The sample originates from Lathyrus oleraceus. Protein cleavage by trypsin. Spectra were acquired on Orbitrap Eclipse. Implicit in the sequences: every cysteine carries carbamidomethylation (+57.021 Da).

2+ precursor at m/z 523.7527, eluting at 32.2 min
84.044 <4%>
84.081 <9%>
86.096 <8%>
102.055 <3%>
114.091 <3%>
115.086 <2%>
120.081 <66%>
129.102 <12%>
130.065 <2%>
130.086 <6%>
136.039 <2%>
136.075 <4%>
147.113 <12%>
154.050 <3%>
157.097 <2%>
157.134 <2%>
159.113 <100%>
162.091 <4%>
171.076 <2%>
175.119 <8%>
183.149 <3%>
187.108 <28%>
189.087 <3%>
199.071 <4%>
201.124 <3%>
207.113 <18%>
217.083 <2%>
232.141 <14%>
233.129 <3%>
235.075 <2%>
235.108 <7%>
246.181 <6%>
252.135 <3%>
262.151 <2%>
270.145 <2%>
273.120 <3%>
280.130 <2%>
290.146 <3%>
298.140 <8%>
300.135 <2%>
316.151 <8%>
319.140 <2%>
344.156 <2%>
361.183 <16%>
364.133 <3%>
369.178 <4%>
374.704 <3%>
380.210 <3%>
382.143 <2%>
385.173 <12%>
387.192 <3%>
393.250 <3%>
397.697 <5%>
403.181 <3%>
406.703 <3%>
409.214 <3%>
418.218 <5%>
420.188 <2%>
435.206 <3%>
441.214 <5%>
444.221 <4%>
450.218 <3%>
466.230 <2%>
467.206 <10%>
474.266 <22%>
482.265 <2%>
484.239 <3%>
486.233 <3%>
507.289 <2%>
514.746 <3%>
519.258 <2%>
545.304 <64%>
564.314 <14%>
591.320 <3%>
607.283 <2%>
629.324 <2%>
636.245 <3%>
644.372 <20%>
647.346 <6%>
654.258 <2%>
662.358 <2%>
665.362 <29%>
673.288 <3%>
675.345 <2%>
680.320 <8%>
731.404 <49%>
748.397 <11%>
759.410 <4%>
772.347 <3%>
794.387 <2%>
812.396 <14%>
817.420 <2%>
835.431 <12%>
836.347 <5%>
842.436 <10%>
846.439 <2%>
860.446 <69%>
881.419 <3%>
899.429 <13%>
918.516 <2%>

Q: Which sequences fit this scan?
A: FSM(+15.99)TGNFVK
Conf.: confident

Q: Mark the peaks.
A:
84.081: immonium K-NH3
120.081: immonium F
129.102: y1-H2O
130.086: y1-NH3
147.113: y1
207.113: a2
235.108: b2
246.181: y2
273.120: int(TGN)
319.140: int(GNF)
364.133: b3-H2O
374.704: y7-CH4SO++
382.143: b3
393.250: y3
397.697: y7-H2O++
406.703: y7++
418.218: y8-CH4SO++
420.188: int(TGNF)
441.214: y8-H2O++
450.218: y8++
507.289: y4
514.746: precursor-H2O++
564.314: y5
636.245: b6-H2O
647.346: y6-H2O
654.258: b6
665.362: y6
748.397: y7-CH4SO
794.387: y7-H2O
812.396: y7
835.431: y8-CH4SO
881.419: y8-H2O
899.429: y8
Probable second peptide in the scan: SVESVAIEGR (2+), giving y1 175.119, b2 187.108, y2 232.141, b3 316.151, y3 361.183, b4 403.181, y4 474.266, y5 545.304, y6 644.372, y7 731.404, y8 860.446